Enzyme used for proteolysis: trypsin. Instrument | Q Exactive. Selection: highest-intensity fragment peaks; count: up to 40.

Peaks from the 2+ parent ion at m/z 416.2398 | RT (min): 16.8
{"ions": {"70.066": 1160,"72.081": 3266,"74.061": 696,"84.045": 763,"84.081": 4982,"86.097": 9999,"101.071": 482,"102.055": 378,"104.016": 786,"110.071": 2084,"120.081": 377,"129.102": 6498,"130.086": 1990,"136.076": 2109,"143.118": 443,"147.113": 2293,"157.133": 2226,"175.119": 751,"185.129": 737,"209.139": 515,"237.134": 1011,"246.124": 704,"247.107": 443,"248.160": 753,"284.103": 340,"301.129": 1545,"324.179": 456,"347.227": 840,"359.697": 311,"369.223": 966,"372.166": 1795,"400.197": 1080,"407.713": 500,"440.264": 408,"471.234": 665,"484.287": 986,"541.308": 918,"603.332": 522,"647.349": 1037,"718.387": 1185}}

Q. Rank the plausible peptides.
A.
1. LAYHVTK: 99%

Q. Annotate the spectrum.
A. 147.113 is y1 | 248.160 is y2 | 347.227 is y3 | 484.287 is y4 | 647.349 is y5 | 324.179 is y5²⁺ | 718.387 is y6 | 359.697 is y6²⁺ | 185.129 is b2 | 129.102 is y1-H2O | 130.086 is y1-NH3 | 157.133 is a2 | 209.139 is internal HV-CO | 237.134 is internal HV | 301.129 is internal YH | 372.166 is internal AYH | 400.197 is internal YHV | 471.234 is internal AYHV | 72.081 is imm(V) | 74.061 is imm(T) | 84.081 is imm(K-NH3) | 86.097 is imm(L/I) | 110.071 is imm(H) | 136.076 is imm(Y)

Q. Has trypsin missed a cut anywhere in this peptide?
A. None present.

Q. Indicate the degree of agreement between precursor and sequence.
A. Calculation gives m/z 416.2398, hence an error of 0.0 ppm.